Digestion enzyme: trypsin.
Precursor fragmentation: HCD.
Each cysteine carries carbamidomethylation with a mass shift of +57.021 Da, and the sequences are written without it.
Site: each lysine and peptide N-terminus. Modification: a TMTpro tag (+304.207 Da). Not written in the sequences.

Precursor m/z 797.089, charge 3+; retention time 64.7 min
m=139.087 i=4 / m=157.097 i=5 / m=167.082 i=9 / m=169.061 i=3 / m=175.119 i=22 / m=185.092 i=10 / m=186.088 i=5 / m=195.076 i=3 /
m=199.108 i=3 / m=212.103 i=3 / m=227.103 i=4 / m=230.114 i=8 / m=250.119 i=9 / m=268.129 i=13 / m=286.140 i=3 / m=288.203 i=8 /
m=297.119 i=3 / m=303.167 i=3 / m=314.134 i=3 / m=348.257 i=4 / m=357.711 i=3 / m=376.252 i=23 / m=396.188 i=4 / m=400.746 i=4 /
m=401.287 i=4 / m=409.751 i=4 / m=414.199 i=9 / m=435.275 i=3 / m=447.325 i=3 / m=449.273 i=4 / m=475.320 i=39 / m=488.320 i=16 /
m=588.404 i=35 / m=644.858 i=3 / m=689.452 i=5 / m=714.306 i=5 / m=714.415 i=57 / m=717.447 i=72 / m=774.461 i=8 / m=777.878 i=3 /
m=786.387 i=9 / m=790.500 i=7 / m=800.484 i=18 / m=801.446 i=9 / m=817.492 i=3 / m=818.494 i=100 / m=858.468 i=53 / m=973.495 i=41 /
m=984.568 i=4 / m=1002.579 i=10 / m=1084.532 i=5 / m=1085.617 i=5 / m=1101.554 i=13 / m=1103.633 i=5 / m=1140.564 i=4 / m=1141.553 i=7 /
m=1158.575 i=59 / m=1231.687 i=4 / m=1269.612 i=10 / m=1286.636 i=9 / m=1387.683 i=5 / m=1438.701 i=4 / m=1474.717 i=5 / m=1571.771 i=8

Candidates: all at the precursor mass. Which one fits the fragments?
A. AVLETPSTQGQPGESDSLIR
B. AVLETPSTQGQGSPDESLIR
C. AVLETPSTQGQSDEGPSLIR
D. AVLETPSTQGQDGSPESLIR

Option D: AVLETPSTQGQDGSPESLIR. How many b and y ions match? 20 for A, 20 for B, 20 for C and 24 for D.

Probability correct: 0.99
Peak annotations: 175.119 y1, 288.203 y2, 401.287 y3, 488.320 y4, 714.415 y6, 357.711 y6++, 801.446 y7, 858.468 y8, 973.495 y9, 1101.554 y10, 1158.575 y11, 1286.636 y12, 1387.683 y13, 1474.717 y14, 1571.771 y15, 786.387 y15++, 376.252 b1, 475.320 b2, 588.404 b3, 717.447 b4, 818.494 b5, 1002.579 b7, 1103.633 b8, 1231.687 b9, 1084.532 y10-NH3, 1140.564 y11-H2O, 1141.553 y11-NH3, 1269.612 y12-NH3, 777.878 y15-NH3++, 800.484 b5-H2O, 984.568 b7-H2O, 1085.617 b8-H2O, 348.257 a1, 447.325 a2, 689.452 a4, 790.500 a5, 157.097 int(PS-CO), 167.082 int(PS-H2O), 185.092 int(PS), 186.088 int(QG), 199.108 int(TP), 212.103 int(TQ-H2O), 227.103 int(PE), 230.114 int(TQ), 268.129 int(TPS-H2O), 286.140 int(TPS), 314.134 int(SPE), 414.199 int(PSTQ)